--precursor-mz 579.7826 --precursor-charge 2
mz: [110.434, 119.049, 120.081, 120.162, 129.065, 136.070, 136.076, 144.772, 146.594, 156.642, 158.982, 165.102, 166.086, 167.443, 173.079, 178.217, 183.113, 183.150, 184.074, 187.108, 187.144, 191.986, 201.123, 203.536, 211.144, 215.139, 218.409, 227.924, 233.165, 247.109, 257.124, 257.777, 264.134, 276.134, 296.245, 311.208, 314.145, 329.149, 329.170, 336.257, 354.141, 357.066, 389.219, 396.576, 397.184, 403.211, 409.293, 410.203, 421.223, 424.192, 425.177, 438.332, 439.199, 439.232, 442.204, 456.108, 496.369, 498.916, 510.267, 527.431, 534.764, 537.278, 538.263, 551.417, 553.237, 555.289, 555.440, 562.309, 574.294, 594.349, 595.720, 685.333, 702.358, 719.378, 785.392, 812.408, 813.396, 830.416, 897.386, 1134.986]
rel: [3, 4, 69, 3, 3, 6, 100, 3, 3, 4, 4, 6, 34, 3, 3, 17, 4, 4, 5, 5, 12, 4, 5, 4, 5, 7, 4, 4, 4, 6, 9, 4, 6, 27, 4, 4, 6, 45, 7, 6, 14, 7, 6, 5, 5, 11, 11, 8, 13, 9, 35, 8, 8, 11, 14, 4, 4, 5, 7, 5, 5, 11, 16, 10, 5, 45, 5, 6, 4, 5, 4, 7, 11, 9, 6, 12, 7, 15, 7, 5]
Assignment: QQNALFQYF
Confidence in the match: very high, 99%
Next best: -
Modifications: none
Calculated mass: 1157.5506 Da
Mass error: +0.1 ppm
Explained intensity: 59%
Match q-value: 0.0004
Protein match: Protein strawberry notch homolog 1 (SBNO1, A3KN83)
Residues: 1117-1125
Taxon: Homo sapiens
Stretches of unproven order: N3-A4
Ion assignments:
| m/z | ion |
|---|---|
| 120.081 | immonium F |
| 136.076 | immonium Y |
| 166.086 | y1+ |
| 257.124 | b2+ |
| 276.134 | int(FQ) |
| 314.145 | int(QNA) |
| 329.149 | y2+ |
| 354.141 | b3-NH3+ |
| 389.219 | int(LFQ) |
| 424.192 | b4-H2O+ |
| 425.177 | b4-NH3+ |
| 439.199 | y3-H2O+ |
| 442.204 | b4+ |
| 537.278 | b5-H2O+ |
| 538.263 | b5-NH3+ |
| 555.289 | b5+ |
| 685.333 | b6-NH3+ |
| 702.358 | b6+ |
| 812.408 | b7-H2O+ |
| 813.396 | b7-NH3+ |
| 830.416 | b7+ |

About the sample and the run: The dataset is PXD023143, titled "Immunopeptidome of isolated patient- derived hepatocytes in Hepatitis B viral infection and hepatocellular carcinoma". Sampled organism(s): Homo sapiens. Experimental condition: extract: HLA-I bound peptides (immunoprecipitation). Enzyme: none (no digestion step). The mass spectrometer used was Orbitrap Fusion Lumos, with HCD as the fragmentation method.